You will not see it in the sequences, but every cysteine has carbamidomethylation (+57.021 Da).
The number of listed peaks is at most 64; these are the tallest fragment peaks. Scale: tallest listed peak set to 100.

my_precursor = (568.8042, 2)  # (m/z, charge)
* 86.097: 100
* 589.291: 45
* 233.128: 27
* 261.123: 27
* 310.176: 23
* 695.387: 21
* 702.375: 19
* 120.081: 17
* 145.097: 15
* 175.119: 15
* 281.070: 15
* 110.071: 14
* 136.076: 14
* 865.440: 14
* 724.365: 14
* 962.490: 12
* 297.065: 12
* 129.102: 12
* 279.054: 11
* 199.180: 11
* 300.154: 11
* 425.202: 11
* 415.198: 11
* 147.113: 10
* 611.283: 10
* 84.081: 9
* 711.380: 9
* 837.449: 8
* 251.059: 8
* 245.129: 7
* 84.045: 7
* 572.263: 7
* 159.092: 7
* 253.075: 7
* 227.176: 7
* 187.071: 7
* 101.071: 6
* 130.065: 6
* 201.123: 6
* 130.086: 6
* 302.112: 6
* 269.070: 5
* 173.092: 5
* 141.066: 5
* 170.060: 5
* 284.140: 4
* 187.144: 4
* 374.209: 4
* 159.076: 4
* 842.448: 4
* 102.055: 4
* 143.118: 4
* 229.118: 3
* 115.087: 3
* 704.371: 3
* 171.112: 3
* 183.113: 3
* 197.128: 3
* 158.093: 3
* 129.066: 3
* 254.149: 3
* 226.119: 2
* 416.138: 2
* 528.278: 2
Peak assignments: 147.113 y1 +K, 310.176 y2 +Y, 425.202 y3 +D, 611.283 y4 +W, 724.365 y5 +L, 837.449 y6 +I, 187.071 b2 +AD, 300.154 b3 +I, 129.102 y1-H2O, 130.086 y1-NH3, 159.076 a2, 415.198 int. LWD, 528.278 int. ILWD, 84.081 immonium K-NH3, 86.097 immonium L/I, 136.076 immonium Y, 159.092 immonium W
Suggested sequence: ADIILWDYK
Match confidence: almost certain, 99%
Modified residues: none
Theoretical neutral mass: 1135.5914 Da
Precursor error: +2.2 ppm
Backbone bonds with an ion: 7 of 8
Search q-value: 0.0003
Measured neutral mass: 1135.594 Da

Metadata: Sample source (organism): Ovis aries. Recorded for this sample: strain: hair sheep. Proteins were cut into peptides with trypsin. Mass spectrometer used: Q Exactive Plus.